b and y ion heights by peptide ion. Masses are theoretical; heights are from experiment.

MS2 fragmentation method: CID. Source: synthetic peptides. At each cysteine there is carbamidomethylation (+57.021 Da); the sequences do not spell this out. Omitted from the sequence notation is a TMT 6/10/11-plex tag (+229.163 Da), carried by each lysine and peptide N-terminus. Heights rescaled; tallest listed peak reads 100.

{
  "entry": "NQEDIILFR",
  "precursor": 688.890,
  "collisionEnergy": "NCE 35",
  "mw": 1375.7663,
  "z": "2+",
  "mz_array": [322.187,344.213,435.271,472.272,548.355,601.314,661.440,716.341,776.466,829.425,905.509,942.509,1033.568,1055.593,1202.662],
  "intensity_array": [2,7,5,11,6,12,97,100,10,22,5,30,8,22,13],
  "ann": ["y2","b1","y3","b2","y4","b3","y5","b4","y6","b5","y7","b6","y8","b7","b8"]
}

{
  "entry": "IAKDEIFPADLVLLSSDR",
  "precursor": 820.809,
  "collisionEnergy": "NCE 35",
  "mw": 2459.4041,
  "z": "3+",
  "mz_array": [343.254,345.693,377.178,386.278,395.227,414.291,443.792,451.769,464.210,508.313,564.855,577.294,593.327,638.389,666.862,686.916,690.378,722.434,723.404,771.549,779.948,787.925,789.446,836.490,845.438,886.576,902.531,942.566,999.108,1015.619,1017.557,1024.067,1042.624,1059.586,1088.595,1128.703,1143.653,1185.647,1275.771,1332.716,1445.800,1558.888,1574.842],
  "intensity_array": [21,1,3,3,3,4,60,2,4,44,27,8,3,63,7,15,22,6,5,5,45,10,16,15,2,29,27,100,9,5,7,2,4,19,6,6,17,44,11,14,5,2,11],
  "ann": ["b1","y6 2+","y3","b3 2+","y7 2+","b2","b4 2+","y8 2+","y4","b5 2+","b6 2+","y5","y11 2+","b7 2+","y12 2+","b8 2+","y6","b9 2+","y13 2+","b3","b10 2+","y14 2+","y7","b11 2+","y15 2+","b4","y8","b13 2+","b14 2+","b5","y9","y16 2+","b15 2+","y17 2+","y10","b6","b17 2+","y11","b7","y12","y13","b10","y14"]
}

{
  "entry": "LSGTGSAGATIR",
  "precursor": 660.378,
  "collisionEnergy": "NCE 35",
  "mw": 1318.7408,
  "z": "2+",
  "mz_array": [288.203,343.254,389.251,430.286,460.288,487.308,517.309,588.346,645.377,675.378,732.400,803.446,833.448,860.468,890.469,931.505,977.501,1032.552,1145.636],
  "intensity_array": [3,32,3,21,2,8,9,18,16,4,31,16,10,15,30,30,100,26,20],
  "ann": ["y2","b1","y3","b2","y4","b3","y5","y6","b5","y7","y8","b7","y9","b8","y10","b9","y11","b10","b11"]
}

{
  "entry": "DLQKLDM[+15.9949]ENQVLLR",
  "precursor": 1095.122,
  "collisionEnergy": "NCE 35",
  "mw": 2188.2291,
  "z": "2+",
  "mz_array": [345.197,401.287,458.281,500.355,586.340,628.414,742.457,802.456,845.448,866.485,871.500,894.982,923.027,943.598,951.524,1008.066,1018.535,1056.682,1133.562,1171.709,1246.646,1318.744,1447.787,1561.830,1603.904,1689.888,1788.957,1845.047,1902.041],
  "intensity_array": [4,3,2,3,6,3,19,3,3,3,4,3,96,11,7,6,59,15,6,100,5,2,10,3,3,2,3,5,2],
  "ann": ["b1","y3","b2","y4","b3","y5","y6","y11 2+","b10 2+","y12 2+","y7","b11 2+","y13 2+","b4","b12 2+","b13 2+","y8","b5","y9","b6","y10","b7","b8","b9","y11","b10","b11","y13","b12"]
}

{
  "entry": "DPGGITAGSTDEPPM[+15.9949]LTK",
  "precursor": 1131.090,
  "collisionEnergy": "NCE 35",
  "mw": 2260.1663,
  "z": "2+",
  "mz_array": [345.197,376.276,477.323,499.271,556.293,590.407,669.377,737.443,770.425,796.906,834.496,841.462,898.483,931.548,958.995,985.515,1060.591,1086.563,1175.618,1201.590,1276.666,1330.632,1363.698,1420.719,1427.685,1491.756,1524.738,1592.804,1671.773,1705.888,1762.909,1784.857,1885.905,1916.984],
  "intensity_array": [32,10,9,2,13,7,24,1,23,1,5,20,7,90,38,12,50,9,6,97,6,100,6,21,8,9,1,13,2,2,1,3,6,47],
  "ann": ["b1","y1","y2","b3","b4","y3","b5","y4","b6","y13 2+","y5","b7","b8","y6","y17 2+","b9","y7","b10","y8","b11","y9","b12","y10","y11","b13","y12","b14","y13","b15","y14","y15","b16","b17","y17"]
}